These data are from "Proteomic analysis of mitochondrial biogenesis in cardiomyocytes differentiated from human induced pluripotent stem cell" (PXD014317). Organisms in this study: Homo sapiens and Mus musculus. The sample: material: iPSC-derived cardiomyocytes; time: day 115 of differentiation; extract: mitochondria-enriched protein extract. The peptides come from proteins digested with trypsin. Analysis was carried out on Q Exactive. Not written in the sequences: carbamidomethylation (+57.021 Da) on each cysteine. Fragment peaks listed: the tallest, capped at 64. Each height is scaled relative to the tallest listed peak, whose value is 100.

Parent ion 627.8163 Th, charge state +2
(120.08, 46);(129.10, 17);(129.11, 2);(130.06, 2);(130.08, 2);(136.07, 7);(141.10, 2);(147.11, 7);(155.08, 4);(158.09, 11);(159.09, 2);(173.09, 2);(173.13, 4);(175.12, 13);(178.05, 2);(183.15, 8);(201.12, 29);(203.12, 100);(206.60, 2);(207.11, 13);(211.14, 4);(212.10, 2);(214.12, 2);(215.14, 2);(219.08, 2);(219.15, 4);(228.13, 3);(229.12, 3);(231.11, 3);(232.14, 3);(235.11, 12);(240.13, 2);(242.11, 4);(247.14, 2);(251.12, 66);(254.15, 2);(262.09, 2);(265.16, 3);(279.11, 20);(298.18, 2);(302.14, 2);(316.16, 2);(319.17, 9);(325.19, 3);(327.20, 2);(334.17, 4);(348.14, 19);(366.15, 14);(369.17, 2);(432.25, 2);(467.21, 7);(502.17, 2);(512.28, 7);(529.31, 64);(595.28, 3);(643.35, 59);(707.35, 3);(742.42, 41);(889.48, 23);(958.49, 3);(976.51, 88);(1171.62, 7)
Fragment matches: 120.08 -> immonium F, 158.09 -> y(1)-NH3+, 173.13 -> internal-LS-CO, 175.12 -> y(1)+, 183.15 -> internal-PL-CO, 201.12 -> internal-LS, 207.11 -> internal-SF-CO, 211.14 -> internal-PL, 212.10 -> internal-NP, 214.12 -> internal-VN, 219.08 -> internal-MS, 219.15 -> internal-FV-CO, 232.14 -> y(2)+, 235.11 -> internal-SF, 247.14 -> internal-FV, 251.12 -> a(2)+, 265.16 -> y(5)++, 279.11 -> b(2)+, 298.18 -> internal-PLS, 302.14 -> y(3)-NH3+, 316.16 -> internal-SFV-H2O, 319.17 -> y(3)+, 325.19 -> internal-NPL, 334.17 -> internal-SFV, 348.14 -> b(3)-H2O+, 366.15 -> b(3)+, 432.25 -> y(4)+, 512.28 -> y(5)-NH3+, 529.31 -> y(5)+, 643.35 -> y(6)+, 742.42 -> y(7)+, 889.48 -> y(8)+, 976.51 -> y(9)+
Top candidate: FMSFVNPLSGR (99%)
Elemental formula: C57H87N15O15S; Calculated mass: 1253.6227 Da; Error: -3.7 ppm; Explained intensity: 75%; Species: Homo sapiens; Precursor neutral mass: 1253.618 Da